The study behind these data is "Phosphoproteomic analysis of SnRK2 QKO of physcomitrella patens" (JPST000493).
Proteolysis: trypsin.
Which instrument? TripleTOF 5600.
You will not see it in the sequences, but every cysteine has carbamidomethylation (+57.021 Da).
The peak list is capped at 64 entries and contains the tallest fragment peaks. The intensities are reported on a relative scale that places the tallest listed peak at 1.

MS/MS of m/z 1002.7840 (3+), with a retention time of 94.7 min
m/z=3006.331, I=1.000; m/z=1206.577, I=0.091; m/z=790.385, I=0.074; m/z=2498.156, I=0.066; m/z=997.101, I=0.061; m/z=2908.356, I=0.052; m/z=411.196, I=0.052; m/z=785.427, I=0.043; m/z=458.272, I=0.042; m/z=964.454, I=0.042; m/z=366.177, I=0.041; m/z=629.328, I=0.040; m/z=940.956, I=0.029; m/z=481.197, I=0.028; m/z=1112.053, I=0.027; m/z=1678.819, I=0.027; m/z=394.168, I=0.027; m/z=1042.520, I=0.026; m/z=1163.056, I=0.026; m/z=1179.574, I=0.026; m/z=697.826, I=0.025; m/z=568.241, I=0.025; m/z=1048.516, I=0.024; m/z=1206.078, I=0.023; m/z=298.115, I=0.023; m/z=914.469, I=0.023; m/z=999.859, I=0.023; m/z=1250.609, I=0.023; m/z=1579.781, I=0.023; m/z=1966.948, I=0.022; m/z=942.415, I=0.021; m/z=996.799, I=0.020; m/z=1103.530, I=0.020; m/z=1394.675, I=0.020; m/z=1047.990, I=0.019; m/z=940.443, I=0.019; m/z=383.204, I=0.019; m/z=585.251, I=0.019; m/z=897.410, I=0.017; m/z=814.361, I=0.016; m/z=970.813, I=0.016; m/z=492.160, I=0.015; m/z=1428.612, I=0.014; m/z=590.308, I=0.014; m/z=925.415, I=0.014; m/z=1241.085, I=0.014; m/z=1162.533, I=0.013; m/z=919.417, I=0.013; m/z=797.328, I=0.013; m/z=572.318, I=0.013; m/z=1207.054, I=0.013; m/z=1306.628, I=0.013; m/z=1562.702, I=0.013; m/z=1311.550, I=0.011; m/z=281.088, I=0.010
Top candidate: GGS[Phospho]NLSSTQQSSNVGQGGTHQEGVGNPSVR
Est. probability: 0.90
Theoretical neutral mass: 3005.3224 Da
Error: +2.6 ppm
Backbone bonds with an ion: 16 of 29
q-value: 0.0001
Neutral mass: 3005.330 Da
Order not fixed by the main ion series: G1-L5, T8-Q9, S12-N13, G15-Q16, G17-T19, G23-V24, P27-R30
Marked peaks:
mz,ion
458.272,y4
572.318,y5
629.328,y6
785.427,y8
914.469,y9
1042.520,y10
1179.574,y11
590.308,y11^2
1394.675,y14
1579.781,y16
790.385,y16^2
1678.819,y17
940.443,y19^2
1966.948,y20
1047.990,y21^2
1162.533,y23^2
1206.078,y24^2
2498.156,y25
1562.702,y16-NH3
1103.530,y22-NH3^2
1241.085,y25-NH3^2
298.115,b4-H3PO4
411.196,b5-H3PO4
814.361,b9-H3PO4
942.415,b10-H3PO4
997.101,precursor-NH3^3
3006.331,precursor